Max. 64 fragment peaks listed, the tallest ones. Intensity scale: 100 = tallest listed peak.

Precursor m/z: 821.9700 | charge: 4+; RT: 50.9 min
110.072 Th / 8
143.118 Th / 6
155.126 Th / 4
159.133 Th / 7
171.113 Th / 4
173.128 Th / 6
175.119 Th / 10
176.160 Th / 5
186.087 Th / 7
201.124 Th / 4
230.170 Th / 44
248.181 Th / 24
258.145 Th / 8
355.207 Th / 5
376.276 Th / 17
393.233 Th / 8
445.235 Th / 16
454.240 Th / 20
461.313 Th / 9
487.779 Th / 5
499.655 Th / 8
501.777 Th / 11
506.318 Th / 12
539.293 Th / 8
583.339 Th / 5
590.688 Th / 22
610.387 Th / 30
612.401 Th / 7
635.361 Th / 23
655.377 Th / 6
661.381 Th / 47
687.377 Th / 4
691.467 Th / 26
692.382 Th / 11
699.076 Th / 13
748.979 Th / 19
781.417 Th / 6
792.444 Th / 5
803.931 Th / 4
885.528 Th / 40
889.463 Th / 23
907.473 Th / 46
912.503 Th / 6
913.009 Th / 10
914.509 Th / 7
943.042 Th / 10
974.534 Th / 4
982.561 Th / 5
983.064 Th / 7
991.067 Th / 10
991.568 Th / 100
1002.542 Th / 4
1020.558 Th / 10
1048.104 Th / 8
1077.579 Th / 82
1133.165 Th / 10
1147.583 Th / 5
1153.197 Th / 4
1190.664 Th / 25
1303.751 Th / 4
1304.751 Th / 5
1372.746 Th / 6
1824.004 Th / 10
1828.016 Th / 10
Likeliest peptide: [TMT6plex]-YIEGQSIGIIPDGTDDK[TMT6plex]GK[TMT6plex]PHK[TMT6plex] - 0.99
Mods: a TMT 6/10/11-plex tag on the N-terminus, a TMT 6/10/11-plex tag on K17, a TMT 6/10/11-plex tag on K19 and a TMT 6/10/11-plex tag on K22; Elemental formula: C136[13C]16H246N32[15N]4O43; Calculated mass: 3283.8588 Da; Explained intensity: 76%; Bonds covered: 15 of 21; Taxon: Synechococcus elongatus; Precursor neutral mass: 3283.851 Da; Stretches of unproven order: Q5-S6, G13-D15, K17-K19, P20-H21
Explained peaks:
y12++ 991.568
b8 1077.579
y12+++ 661.381
b6 907.473
tag ion 230.170
y10++ 885.528
y3 610.387
y6++ 691.467
b9 1190.664
b3 635.361
b6-H2O 889.463
y10+++ 590.688
y7++ 748.979
y1 376.276
y13+++ 699.076
b2 506.318
b4 692.382
y15++ 1133.165
b7 1020.558
y11++ 943.042
y6+++ 461.313
y13++ 1048.104
y7+++ 499.655
int SIG 258.145
b1 393.233
H immonium 110.072
y12-NH3++ 983.064
int GQ 186.087
int IG-CO 143.118
int SI-CO 173.128
y12-H2O++ 982.561
b10 iso1 1304.751
int IG 171.113
b7-H2O 1002.542
b10 1303.751
int SI 201.124

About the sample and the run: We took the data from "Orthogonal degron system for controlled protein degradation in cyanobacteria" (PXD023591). This one is from Synechococcus elongatus PCC 7942 = FACHB-805. Conditions of this sample: strain: PCC 7942; method: TMT labelling, nanoLC-MS/MS Q Exactive HF-X, HCD DDA; mixed conditions: uninduced, 2 h induced, 4 h induced degron system (3 replicates each). The protease used was trypsin.